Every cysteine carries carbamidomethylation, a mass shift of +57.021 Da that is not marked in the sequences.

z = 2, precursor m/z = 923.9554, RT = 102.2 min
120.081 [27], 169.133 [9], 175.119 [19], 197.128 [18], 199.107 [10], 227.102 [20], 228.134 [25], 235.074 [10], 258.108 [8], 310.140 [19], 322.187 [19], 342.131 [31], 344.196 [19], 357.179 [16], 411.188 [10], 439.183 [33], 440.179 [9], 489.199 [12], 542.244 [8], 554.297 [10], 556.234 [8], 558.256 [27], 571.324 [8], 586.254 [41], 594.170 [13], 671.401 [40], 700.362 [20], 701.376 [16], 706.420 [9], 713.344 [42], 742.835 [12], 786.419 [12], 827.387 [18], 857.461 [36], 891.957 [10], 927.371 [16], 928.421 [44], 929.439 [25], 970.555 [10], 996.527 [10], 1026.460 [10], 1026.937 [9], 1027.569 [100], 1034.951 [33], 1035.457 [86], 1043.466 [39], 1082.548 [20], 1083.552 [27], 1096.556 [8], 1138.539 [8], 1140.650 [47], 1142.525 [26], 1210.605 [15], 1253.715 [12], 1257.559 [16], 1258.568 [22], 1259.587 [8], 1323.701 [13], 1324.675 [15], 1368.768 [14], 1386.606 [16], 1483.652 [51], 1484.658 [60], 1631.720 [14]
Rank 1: M[Oxidation]SDEDLLGIADHLVFR (prob. 99%)
Matched intensity: 29%; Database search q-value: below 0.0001; Neutral mass: 1845.896 Da; Residues whose order the peaks leave open: M1-S2, D3-E4, H12-V14
Assignments:
120.081 [27] "imm(F)", 169.133 [9] "?", 175.119 [19] "y1", 197.128 [18] "?", 199.107 [10] "?", 227.102 [20] "?", 228.134 [25] "?", 235.074 [10] "b2", 258.108 [8] "?", 310.140 [19] "?", 322.187 [19] "y2", 342.131 [31] "?", 344.196 [19] "?", 357.179 [16] "int GIAD", 411.188 [10] "?", 439.183 [33] "?", 440.179 [9] "?", 489.199 [12] "?", 542.244 [8] "?", 554.297 [10] "?", 556.234 [8] "?", 558.256 [27] "?", 571.324 [8] "?", 586.254 [41] "?", 594.170 [13] "b5", 671.401 [40] "y5", 700.362 [20] "?", 701.376 [16] "?", 706.420 [9] "?", 713.344 [42] "?", 742.835 [12] "?", 786.419 [12] "y6", 827.387 [18] "?", 857.461 [36] "y7", 891.957 [10] "parent-64^2", 927.371 [16] "?", 928.421 [44] "?", 929.439 [25] "?", 970.555 [10] "y8", 996.527 [10] "?", 1026.460 [10] "?", 1026.937 [9] "?", 1027.569 [100] "y9", 1034.951 [33] "?", 1035.457 [86] "?", 1043.466 [39] "b10-18", 1082.548 [20] "?", 1083.552 [27] "?", 1096.556 [8] "?", 1138.539 [8] "?", 1140.650 [47] "y10", 1142.525 [26] "?", 1210.605 [15] "?", 1253.715 [12] "?", 1257.559 [16] "?", 1258.568 [22] "?", 1259.587 [8] "?", 1323.701 [13] "?", 1324.675 [15] "?", 1368.768 [14] "y12", 1386.606 [16] "?", 1483.652 [51] "?", 1484.658 [60] "?", 1631.720 [14] "?"

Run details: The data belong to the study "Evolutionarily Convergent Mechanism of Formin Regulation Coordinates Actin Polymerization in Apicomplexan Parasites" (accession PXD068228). The specimen is from Toxoplasma gondii ME49. Recorded for this sample: strain: ME49; extract: in-gel tryptic digest. Cleaved with trypsin. The mass spectrometer was Orbitrap Eclipse.